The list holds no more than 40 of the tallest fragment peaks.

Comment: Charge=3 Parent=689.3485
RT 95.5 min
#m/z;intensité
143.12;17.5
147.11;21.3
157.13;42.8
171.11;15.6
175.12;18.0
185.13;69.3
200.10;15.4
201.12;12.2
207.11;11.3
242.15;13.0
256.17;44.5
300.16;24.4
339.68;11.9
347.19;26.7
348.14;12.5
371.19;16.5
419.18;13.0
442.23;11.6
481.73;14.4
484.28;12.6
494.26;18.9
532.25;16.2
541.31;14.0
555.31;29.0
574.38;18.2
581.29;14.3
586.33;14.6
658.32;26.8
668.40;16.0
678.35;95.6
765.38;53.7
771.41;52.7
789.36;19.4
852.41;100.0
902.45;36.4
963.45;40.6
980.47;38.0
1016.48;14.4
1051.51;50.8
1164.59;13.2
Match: IAAVEALCMLAQSSPSFAEK (99%)
Calculated monoisotopic mass: 2065.0224 Da; Organism: Mus musculus; Measured neutral mass: 2065.024 Da; Order not fixed by the main ion series: I1-A2, V4-E5, A18-E19
Fragment assignments: int. AV-CO (143.12), y1 (147.11), a2 (157.13), int. AV (171.11), b2 (185.13), int. AQ (200.10), int. AAV (242.15), b3 (256.17), int. AVE (300.16), y6++ (339.68), y3 (347.19), int. AAVE (371.19), int. ALCM (419.18), y9-H2O++ (481.73), b5 (484.28), y4 (494.26), b6 (555.31), y5 (581.29), b7 (668.40), y6 (678.35), y7 (765.38), b8 (771.41), y8 (852.41), b9 (902.45), y9-NH3 (963.45), y9 (980.47), y10 (1051.51), y11 (1164.59)

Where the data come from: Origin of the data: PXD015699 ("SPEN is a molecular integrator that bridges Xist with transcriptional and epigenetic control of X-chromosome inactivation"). Sample organism: Mus musculus. Sample details: material: nuclear extract; extract: GFP-trap immunoprecipitate. Digest: trypsin. Instrument: Q Exactive HF-X; fragmentation: HCD.